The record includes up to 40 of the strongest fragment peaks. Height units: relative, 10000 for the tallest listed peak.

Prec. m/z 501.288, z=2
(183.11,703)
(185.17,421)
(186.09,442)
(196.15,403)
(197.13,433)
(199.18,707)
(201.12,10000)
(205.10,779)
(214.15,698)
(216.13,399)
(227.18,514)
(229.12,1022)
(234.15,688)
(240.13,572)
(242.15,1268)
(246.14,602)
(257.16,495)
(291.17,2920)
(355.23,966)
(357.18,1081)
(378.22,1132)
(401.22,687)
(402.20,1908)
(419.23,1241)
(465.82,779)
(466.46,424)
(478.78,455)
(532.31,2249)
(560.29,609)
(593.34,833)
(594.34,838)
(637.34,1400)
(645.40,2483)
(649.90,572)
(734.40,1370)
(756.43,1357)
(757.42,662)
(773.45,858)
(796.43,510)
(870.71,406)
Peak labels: 186.09 int QG; 199.18 int LL-28; 201.12 a2; 214.15 int LQ-28; 216.13 y2-18; 227.18 int LL; 229.12 b2; 234.15 y2; 242.15 int LQ; 291.17 y3; 355.23 int LQL; 357.18 b3; 378.22 y7-18(2+); 401.22 y4-18; 402.20 y4-17; 419.23 y4; 532.31 y5; 645.40 y6; 756.43 y7-17; 773.45 y7
Best candidate: DLQLLQGSK, probability 99%
Modifications: none | Molecular formula: C43H76N12O15 | Monoisotopic mass: 1000.5553 Da | Explained intensity: 71% | Backbone bonds with an ion: 6 of 8 | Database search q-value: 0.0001 | Protein's organism: Homo sapiens | Measured neutral mass: 1000.561 Da

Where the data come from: Derived from Homo sapiens. Recorded for this sample: strain: HEK293 stably expressing dCas9BAP and BirA; material: crosslinked chromatin; treatment: PSE guide RNA (G6); time: 24 h after guide transfection; extract: streptavidin pull-down of biotinylated dCas9. Protease: trypsin. The peptide ions were fragmented by HCD; the mass spectrometer was Q Exactive.